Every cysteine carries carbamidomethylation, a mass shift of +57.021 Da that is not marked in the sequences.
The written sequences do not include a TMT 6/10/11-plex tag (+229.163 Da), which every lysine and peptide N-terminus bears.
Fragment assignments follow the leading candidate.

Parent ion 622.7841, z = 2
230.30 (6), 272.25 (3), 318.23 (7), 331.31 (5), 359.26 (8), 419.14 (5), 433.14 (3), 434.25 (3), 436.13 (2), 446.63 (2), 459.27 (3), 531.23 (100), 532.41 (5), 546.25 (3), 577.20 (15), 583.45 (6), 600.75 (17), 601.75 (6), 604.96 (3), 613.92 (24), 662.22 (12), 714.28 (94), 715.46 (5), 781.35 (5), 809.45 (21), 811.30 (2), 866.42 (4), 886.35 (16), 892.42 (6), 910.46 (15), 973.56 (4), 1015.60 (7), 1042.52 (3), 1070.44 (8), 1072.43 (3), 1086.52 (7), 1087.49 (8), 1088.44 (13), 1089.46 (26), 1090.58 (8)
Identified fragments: 436.13 [y3]; 714.28 [y5]; 886.35 [y7]; 359.26 [b1]; 531.23 [b3]; 662.22 [b4]; 809.45 [b5]; 910.46 [b6]; 1070.44 [b7]; 419.14 [y3-NH3]; 811.30 [y6-H2O]; 892.42 [b6-H2O]; 331.31 [a1]; 781.35 [a5]; 1042.52 [a7]; 613.92 [prec-H2O^2+]; 532.41 [b3 isotope]; 715.46 [y5 isotope]
Peptide candidates: {"EGDMFTCR": "very high, 99%"}
Modified residues: only the fixed ones
Elemental formula: C48[13C]4H82N13[15N]O17S2
Precursor error: +0.7 ppm
Explained intensity: 68%
Organism: Paratrimastix pyriformis
Observed mass: 1243.554 Da

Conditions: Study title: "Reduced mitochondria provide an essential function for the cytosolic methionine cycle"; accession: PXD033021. The sample derives from Paratrimastix pyriformis. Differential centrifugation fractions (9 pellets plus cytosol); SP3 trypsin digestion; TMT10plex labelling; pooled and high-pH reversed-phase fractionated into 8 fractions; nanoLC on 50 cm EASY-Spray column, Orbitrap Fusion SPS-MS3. The sample: material: cells; tmt channels: differential centrifugation subcellular fractions (LOPIT). Protease for the digest: trypsin. Mass spectrometer: Orbitrap Fusion. Fragmentation method: CID. Fragment m/z values are accurate only to about 0.5.